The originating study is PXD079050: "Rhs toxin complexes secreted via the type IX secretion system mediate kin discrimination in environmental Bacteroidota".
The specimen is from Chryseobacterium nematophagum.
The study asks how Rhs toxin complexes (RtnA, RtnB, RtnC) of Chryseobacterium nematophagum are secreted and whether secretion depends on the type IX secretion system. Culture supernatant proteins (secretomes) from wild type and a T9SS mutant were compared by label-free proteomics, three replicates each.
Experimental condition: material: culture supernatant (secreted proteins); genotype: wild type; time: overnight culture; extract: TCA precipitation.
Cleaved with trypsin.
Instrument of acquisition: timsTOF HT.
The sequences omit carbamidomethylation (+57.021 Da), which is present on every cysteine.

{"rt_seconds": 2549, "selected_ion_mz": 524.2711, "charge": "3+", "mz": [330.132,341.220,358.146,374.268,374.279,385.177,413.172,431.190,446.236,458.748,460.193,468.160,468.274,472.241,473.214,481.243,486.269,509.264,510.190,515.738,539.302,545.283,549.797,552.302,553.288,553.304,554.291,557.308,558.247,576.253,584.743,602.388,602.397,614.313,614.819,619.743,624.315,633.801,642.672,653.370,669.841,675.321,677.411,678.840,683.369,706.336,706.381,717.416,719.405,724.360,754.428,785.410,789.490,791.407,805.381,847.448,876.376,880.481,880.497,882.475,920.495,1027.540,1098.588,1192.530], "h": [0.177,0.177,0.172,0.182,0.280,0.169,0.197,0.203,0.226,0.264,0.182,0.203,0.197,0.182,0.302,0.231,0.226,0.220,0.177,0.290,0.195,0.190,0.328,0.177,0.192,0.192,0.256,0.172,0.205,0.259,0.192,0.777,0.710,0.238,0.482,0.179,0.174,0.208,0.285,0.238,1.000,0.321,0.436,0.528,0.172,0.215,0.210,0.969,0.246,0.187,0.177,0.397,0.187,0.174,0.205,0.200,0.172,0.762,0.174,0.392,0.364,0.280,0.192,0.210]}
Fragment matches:
374.28 y3
602.39 y5
717.42 y6
880.48 y7
1027.54 y8
1098.59 y9
549.80 y9^2
614.31 y10^2
678.84 y11^2
669.84 y11-H2O^2
330.13 internal-EEA
472.24 internal-DLDK
Proposed peptides:
1. TIEEAFYDLDKVK, confident
Modified residues: none; Chemical formula: C72H111N15O24; Calculated mass: 1569.7926 Da; Error: -0.7 ppm; Bond coverage: 8 of 12; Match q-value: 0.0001; From protein: fumarylacetoacetase (fahA, A0A3M7LA29); Precursor neutral mass: 1569.791 Da